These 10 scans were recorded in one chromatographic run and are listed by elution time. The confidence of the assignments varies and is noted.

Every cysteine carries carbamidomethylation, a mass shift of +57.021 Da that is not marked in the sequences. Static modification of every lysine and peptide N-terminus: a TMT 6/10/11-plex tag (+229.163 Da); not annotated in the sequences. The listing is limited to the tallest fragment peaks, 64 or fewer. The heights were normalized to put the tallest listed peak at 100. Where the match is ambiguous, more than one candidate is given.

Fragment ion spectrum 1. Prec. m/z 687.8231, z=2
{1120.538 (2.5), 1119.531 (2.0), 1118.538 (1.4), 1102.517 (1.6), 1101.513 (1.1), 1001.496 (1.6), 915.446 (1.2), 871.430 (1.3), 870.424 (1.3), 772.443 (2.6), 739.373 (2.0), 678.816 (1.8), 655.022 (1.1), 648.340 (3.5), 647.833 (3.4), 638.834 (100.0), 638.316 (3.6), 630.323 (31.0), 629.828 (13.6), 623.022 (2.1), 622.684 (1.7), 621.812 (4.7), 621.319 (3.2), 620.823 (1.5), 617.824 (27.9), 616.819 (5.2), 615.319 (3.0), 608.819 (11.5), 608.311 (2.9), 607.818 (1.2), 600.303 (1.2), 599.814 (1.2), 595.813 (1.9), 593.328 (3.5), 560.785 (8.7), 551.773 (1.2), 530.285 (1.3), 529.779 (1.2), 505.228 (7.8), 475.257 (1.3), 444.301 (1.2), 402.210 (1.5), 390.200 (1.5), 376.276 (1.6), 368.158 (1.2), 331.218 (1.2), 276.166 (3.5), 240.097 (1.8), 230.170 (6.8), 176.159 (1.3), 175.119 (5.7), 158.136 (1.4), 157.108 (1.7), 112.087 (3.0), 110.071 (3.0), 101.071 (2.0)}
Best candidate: CDTLRGS(+79.97)TR, 95%
Formula: C48[13C]4H93N17[15N]O21PS
Theoretical neutral mass: 1373.6326 Da
Intensity explained: 45%
Residues whose order the peaks leave open: T3-S7
What each peak is: immonium R-17 112.087 | y1-18 157.108 | y1 175.119 | whole tag 230.170 | y2 276.166 | b1 390.200 | y4-98 402.210 | b2 505.228 | precursor-98^2 638.834 | precursor-18^2 678.816 | y7-98 772.443 | y7 870.424 | y7 M+1 871.430 | b7-98 1001.496

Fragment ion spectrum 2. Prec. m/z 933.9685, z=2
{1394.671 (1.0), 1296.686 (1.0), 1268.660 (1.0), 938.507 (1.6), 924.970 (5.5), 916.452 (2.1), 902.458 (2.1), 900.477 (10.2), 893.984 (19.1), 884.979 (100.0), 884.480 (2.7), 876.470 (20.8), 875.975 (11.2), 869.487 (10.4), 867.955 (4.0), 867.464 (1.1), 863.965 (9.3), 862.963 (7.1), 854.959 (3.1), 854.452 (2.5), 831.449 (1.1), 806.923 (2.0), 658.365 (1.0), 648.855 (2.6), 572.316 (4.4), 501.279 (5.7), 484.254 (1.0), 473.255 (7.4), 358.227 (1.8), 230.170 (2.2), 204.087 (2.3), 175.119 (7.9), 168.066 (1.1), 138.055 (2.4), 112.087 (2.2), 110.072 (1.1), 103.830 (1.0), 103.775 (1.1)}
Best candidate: QDTTRS(+79.97)PSLAPTQR, 98%
Formula: C71[13C]4H129N23[15N]O29P
Theoretical neutral mass: 1865.9199 Da
Intensity explained: 63%
Residues whose order the peaks leave open: T3-R5, P7-L9, P11-Q13
What each peak is: immonium R-17 112.087 | y1 175.119 | whole tag 230.170 | b1 358.227 | b2 473.255 | y4-17 484.254 | y4 501.279 | y5 572.316 | y12-98^2 648.855 | b5 831.449 | y8 869.487 | precursor-98^2 884.979 | b6-98 900.477 | precursor-18^2 924.970 | y9-98 938.507 | b10-98 1268.660 | y12-98 1296.686 | y12 1394.671

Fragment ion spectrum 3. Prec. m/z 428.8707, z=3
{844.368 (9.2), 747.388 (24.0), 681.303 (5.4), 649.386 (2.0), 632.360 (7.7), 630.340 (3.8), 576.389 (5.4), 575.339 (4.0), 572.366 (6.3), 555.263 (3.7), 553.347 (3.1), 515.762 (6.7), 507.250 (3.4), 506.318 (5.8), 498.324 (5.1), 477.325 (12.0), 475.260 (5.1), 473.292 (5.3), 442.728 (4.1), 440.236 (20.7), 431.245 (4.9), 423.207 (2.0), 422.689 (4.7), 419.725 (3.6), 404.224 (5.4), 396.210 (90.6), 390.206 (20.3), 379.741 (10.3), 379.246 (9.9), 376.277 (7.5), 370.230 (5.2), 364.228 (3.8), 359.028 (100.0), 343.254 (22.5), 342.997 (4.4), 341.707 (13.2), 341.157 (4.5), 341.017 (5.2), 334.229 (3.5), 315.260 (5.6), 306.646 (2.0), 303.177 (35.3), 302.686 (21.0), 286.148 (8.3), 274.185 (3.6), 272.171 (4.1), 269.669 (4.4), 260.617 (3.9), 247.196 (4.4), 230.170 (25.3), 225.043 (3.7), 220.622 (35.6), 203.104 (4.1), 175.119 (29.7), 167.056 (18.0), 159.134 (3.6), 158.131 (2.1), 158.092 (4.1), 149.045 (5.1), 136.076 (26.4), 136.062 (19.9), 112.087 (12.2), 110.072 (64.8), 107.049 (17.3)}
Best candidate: LYS(+79.97)GDHQR, 99%
Formula: C49[13C]4H83N15[15N]O19P
Theoretical neutral mass: 1283.5863 Da
Intensity explained: 55%
Residues whose order the peaks leave open: none
What each peak is: immonium H 110.072 | immonium R-17 112.087 | immonium Y 136.076 | y1-17 158.092 | y1 175.119 | y3^2 220.622 | whole tag 230.170 | y2-17 286.148 | y2 303.177 | y5^2 306.646 | a1 315.260 | y6-98^2 341.157 | b1 343.254 | precursor-98^3 396.210 | y7-98^2 422.689 | y3-17 423.207 | y3 440.236 | b6-98^2 442.728 | b2 506.318 | y4 555.263 | b3-98 575.339 | b4-98 632.360 | y6-98 681.303 | b5-98 747.388 | y7-98 844.368

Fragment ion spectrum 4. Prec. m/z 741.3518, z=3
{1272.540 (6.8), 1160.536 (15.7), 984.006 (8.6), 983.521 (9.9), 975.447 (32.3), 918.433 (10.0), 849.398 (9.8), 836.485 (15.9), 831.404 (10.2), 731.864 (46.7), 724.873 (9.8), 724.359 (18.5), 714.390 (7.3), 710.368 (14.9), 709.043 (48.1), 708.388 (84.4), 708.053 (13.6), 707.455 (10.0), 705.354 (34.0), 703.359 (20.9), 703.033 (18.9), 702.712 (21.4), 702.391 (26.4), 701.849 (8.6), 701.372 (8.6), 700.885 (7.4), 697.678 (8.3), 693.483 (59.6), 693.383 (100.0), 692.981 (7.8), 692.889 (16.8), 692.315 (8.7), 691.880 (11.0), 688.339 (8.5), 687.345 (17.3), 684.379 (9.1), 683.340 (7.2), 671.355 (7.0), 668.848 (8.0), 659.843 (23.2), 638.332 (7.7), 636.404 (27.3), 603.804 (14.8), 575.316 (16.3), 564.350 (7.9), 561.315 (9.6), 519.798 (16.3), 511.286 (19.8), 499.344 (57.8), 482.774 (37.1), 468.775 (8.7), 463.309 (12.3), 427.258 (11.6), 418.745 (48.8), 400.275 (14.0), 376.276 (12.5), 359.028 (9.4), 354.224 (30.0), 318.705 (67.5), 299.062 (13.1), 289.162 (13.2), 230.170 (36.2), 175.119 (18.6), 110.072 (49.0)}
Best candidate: GLVHAEQGQGSGS(+79.97)PTGSSTR, 50%; or GLVHAEQGQGS(+79.97)GSPTGSSTR, 45%
The doubt is over which residue is modified.
What each peak is (first sequence): immonium H 110.072 | y1 175.119 | whole tag 230.170 | b4^2 318.705 | b5^2 354.224 | b2 400.275 | b6^2 418.745 | b7^2 482.774 | b3 499.344 | b8^2 511.286 | b9^2 575.316 | b4 636.404 | b11-18^2 638.332 | y7-18 687.345 | y7 705.354 | b13-98^2 710.368 | y9-98 831.404 | b6 836.485 | b15-18^2 849.398 | y10-98 918.433 | y11-98 975.447 | y13-98 1160.536

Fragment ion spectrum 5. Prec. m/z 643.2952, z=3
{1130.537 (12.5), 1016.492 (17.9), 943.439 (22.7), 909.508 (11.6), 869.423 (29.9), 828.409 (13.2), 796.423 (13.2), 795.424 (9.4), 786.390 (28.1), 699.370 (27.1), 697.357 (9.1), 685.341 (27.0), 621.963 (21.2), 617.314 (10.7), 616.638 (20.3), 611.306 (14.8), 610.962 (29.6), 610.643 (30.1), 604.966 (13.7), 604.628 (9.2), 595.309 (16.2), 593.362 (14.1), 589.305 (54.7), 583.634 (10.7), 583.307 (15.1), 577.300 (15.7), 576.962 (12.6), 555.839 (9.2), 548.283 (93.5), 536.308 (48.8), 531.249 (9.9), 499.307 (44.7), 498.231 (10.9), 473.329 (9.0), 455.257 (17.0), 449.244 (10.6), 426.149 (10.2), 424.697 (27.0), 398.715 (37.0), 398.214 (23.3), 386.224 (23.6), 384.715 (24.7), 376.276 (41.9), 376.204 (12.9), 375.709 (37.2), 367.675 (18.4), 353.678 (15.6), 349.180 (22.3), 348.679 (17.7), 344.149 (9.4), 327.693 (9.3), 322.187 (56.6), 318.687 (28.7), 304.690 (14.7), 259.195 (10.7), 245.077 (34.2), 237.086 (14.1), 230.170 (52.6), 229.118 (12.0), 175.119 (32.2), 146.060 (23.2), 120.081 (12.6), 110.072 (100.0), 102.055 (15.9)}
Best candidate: S(+79.97)SIHNFM(+15.99)THPEFR, 65%; or SS(+79.97)IHNFM(+15.99)THPEFR, 35%
The doubt is over which residue is modified.
What each peak is (first sequence): immonium E 102.055 | immonium H 110.072 | immonium F 120.081 | y1 175.119 | whole tag 230.170 | b4-98^2 318.687 | y2 322.187 | b4^2 367.675 | b5-98^2 375.709 | b2-98 386.224 | b5^2 424.697 | b6-98^2 449.244 | b6^2 498.231 | b3-98 499.307 | y4 548.283 | precursor-64^3 621.963 | y5 685.341 | y6 786.390 | y7-64 869.423 | y8-64 1016.492 | y9-64 1130.537

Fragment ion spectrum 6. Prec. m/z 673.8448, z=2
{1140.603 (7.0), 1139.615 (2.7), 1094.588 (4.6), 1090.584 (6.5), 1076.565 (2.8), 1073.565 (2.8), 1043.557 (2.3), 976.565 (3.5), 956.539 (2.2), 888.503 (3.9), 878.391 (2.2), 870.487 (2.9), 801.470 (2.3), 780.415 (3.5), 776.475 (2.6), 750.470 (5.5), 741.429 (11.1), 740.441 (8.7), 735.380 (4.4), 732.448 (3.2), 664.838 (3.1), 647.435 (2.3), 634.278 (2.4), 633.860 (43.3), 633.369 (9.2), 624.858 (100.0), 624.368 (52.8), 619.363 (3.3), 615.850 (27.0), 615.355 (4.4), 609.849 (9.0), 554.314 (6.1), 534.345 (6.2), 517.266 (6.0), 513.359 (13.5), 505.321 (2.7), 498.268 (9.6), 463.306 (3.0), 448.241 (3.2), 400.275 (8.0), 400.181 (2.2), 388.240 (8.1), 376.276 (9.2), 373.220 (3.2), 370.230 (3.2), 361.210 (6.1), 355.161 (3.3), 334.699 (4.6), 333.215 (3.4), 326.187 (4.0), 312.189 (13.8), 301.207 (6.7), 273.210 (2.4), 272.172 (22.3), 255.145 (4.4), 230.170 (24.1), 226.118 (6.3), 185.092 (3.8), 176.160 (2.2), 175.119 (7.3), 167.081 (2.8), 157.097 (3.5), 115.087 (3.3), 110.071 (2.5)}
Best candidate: MSS(+79.97)LNEK, 95%
Formula: C48[13C]8H98N11[15N]2O20PS
Theoretical neutral mass: 1345.6718 Da
Intensity explained: 31%
Residues whose order the peaks leave open: none
What each peak is: whole tag 230.170 | a1 333.215 | b1 361.210 | y1 376.276 | b2 448.241 | y2 505.321 | b3-98 517.266 | y3 619.363 | precursor-98^2 624.858 | precursor-18^2 664.838 | y4 732.448 | y5-98 801.470 | y6-98 888.503

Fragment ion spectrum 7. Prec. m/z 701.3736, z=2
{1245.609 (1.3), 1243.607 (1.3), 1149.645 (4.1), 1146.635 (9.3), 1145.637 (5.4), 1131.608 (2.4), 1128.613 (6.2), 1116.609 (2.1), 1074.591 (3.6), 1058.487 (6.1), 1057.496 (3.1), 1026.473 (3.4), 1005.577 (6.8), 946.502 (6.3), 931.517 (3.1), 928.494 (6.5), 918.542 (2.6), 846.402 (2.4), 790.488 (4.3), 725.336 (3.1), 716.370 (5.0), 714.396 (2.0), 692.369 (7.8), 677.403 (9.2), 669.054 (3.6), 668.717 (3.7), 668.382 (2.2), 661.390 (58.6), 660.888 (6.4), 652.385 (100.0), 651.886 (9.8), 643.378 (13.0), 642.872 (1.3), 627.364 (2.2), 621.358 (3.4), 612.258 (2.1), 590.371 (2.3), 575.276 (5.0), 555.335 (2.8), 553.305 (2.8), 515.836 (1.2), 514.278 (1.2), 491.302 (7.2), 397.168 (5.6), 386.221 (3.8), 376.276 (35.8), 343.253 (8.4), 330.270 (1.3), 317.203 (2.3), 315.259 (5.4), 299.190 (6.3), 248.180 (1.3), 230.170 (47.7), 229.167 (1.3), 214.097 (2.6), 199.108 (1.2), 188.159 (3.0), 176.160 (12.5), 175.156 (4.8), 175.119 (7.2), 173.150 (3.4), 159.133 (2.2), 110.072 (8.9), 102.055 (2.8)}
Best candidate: S(+79.97)SGALSVDK, 98%
Formula: C51[13C]8H103N12[15N]2O22P
Theoretical neutral mass: 1400.7318 Da
Intensity explained: 50%
Residues whose order the peaks leave open: G3-A4
What each peak is: whole tag 230.170 | y1 376.276 | b2-98 386.221 | b1 397.168 | y2 491.302 | b4-98 514.278 | y3 590.371 | b4 612.258 | b5-98 627.364 | precursor-98^2 652.385 | y4 677.403 | precursor-18^2 692.369 | b6-98 714.396 | b5 725.336 | y5 790.488 | y7 918.542 | b8-98 928.494 | y8 1005.577 | b8 1026.473

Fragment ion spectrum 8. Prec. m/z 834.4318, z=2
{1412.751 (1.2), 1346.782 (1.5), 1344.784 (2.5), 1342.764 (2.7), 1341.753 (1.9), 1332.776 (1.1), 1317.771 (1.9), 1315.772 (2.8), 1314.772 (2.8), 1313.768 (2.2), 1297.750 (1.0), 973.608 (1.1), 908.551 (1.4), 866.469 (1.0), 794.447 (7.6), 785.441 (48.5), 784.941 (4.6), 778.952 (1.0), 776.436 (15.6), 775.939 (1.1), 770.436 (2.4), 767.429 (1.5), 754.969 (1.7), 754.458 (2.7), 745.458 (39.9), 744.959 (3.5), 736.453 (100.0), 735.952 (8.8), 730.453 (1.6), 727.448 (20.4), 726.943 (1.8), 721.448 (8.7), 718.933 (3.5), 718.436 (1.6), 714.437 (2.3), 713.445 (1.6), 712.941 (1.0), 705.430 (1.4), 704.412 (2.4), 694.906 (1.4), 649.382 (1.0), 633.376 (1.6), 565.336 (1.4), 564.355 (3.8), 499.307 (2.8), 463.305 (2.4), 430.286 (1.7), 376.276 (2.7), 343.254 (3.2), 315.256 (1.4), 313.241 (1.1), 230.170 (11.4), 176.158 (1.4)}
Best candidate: LSS(+79.97)LRAS(+79.97)TSK, 95%
Formula: C59[13C]8H122N16[15N]2O26P2
Theoretical neutral mass: 1666.8462 Da
Intensity explained: 24%
Residues whose order the peaks leave open: S3-R5, A6-S7
What each peak is: whole tag 230.170 | a1 315.256 | b1 343.254 | y1 376.276 | b2 430.286 | y2 463.305 | b3-98 499.307 | y3 564.355 | y4-98 633.376 | y5-98 704.412 | precursor-98^2 785.441 | b5 866.469

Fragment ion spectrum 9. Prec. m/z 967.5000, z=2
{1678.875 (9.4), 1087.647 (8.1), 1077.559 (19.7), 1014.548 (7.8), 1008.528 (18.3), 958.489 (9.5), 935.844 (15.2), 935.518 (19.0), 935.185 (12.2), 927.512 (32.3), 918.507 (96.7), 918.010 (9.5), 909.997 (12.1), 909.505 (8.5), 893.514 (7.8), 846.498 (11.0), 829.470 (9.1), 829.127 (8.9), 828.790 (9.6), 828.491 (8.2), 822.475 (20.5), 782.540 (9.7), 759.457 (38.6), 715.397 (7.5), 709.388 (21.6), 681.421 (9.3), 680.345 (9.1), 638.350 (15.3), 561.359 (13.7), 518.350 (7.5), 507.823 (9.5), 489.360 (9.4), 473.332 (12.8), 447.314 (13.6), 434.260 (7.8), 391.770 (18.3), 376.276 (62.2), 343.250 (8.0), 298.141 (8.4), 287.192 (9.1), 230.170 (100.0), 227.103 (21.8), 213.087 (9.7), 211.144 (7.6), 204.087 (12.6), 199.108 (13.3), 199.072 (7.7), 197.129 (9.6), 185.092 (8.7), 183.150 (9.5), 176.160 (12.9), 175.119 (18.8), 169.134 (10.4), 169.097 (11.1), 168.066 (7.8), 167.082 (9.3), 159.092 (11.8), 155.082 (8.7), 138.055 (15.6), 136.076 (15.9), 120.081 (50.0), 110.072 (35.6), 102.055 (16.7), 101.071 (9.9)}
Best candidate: GFGFAIADS(+79.97)PTGQK, 99%
Formula: C79[13C]8H135N18[15N]2O27P
Theoretical neutral mass: 1932.9752 Da
Intensity explained: 47%
Residues whose order the peaks leave open: G3-F4, P10-T11, G12-Q13
What each peak is: immonium Q 101.071 | immonium F 120.081 | whole tag 230.170 | b1 287.192 | y1 376.276 | b2 434.260 | y3 561.359 | b4 638.350 | b5 709.388 | y5 759.457 | b6 822.475 | b7 893.514 | precursor-98^2 918.507 | precursor-18^2 958.489 | b8 1008.528 | y8-98 1014.548 | b9-98 1077.559

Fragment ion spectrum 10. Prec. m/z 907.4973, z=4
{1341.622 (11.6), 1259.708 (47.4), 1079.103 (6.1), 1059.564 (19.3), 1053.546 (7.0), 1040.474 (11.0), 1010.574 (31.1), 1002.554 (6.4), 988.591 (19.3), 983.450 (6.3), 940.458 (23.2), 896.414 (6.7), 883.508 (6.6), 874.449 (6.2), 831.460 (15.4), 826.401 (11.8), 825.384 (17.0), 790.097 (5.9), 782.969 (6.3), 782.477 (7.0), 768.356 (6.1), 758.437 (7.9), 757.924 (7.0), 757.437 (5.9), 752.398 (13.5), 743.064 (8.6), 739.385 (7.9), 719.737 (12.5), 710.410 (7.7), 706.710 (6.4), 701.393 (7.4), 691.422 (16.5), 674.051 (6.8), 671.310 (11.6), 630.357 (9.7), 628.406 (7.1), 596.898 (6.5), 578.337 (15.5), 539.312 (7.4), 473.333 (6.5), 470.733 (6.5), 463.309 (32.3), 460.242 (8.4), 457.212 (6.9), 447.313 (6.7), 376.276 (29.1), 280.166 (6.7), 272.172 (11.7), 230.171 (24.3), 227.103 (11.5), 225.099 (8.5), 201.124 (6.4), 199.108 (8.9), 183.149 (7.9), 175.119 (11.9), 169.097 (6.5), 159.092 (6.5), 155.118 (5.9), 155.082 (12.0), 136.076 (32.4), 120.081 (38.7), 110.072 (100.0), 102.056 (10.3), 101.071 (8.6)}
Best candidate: SRPGRPQS(+79.97)LILFPIMDHLPSSPTVIDSK, 55%; or S(+79.97)RPGRPQSLILFPIMDHLPSSPTVIDSK, 35%
The doubt is over which residue is modified.
What each peak is (first sequence): immonium Q 101.071 | immonium H 110.072 | immonium F 120.081 | internal PG 155.082 | internal PT 199.108 | internal TV 201.124 | whole tag 230.171 | y1 376.276 | internal PIMD 457.212 | y2 463.309 | b8-98^2 539.312 | y3 578.337 | y10^2 630.357 | y4 691.422 | b16^3 706.710 | b17^3 752.398 | b11^2 757.924 | b12-98^2 782.477 | b18^3 790.097 | b12^2 831.460 | y7 988.591 | b16-98^2 1010.574 | b16^2 1059.564 | b17-98^2 1079.103 | y10 1259.708

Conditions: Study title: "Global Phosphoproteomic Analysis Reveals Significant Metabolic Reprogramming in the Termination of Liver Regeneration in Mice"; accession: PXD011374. The specimen is from Mus musculus. The sample: material: liver; extract: phosphopeptides (IMAC enrichment). Digestion protease: trypsin. Mass spectrometer: Q Exactive Plus. Fragmentation method: HCD.